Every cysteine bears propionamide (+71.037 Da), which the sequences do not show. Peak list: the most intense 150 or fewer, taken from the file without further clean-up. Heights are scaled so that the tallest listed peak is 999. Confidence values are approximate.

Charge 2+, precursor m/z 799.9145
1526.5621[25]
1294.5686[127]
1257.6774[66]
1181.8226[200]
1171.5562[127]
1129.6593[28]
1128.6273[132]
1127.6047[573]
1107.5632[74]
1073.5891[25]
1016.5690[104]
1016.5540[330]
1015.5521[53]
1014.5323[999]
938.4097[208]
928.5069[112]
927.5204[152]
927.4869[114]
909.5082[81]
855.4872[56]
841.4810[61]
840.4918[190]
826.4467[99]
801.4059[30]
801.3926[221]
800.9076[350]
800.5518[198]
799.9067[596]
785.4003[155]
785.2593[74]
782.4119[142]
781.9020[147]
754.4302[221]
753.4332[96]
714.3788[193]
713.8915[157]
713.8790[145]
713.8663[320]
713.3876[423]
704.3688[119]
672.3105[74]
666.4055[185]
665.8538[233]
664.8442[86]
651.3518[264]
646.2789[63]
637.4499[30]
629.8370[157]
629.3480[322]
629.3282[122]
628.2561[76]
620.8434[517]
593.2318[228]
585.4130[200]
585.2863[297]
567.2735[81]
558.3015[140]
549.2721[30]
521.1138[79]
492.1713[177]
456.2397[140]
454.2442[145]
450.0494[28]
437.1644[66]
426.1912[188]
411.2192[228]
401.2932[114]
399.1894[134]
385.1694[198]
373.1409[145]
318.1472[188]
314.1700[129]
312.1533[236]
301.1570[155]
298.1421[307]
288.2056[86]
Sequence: SSPAELSSSSQHLLR
Match probability: 99%
Other candidates: n/a
Modified residues: none
Elemental formula: C66H111N21O25
Share of listed intensity explained: 31%
Cleavages seen: 7 of 14
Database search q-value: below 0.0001
Order taken from the database: S1-E5, Q11-H12, L14-R15
Ions assigned: y9 at 1014.5323, precursor^2+ at 799.9067, y10 at 1127.6047, b6 at 585.2863, int(PAEL) at 411.2192, int(SPAE) at 385.1694, y5 at 666.4055, int(AEL) at 314.1700, b13-17 at 1294.5686, y13-17^2+ at 704.3688, y3 at 401.2932, y8 at 927.4869, y6 at 753.4332, y2 at 288.2056, b6-18 at 567.2735, y8-18 at 909.5082, b7 at 672.3105

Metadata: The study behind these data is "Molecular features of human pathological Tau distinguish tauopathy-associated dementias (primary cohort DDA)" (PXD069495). The sample is from Homo sapiens. The sample: material: cerebral cortex; clinical group: Alzheimer disease; extract: sarkosyl-insoluble fraction. Protein digestion was performed with trypsin. The mass spectrometer used for acquisition was timsTOF Pro.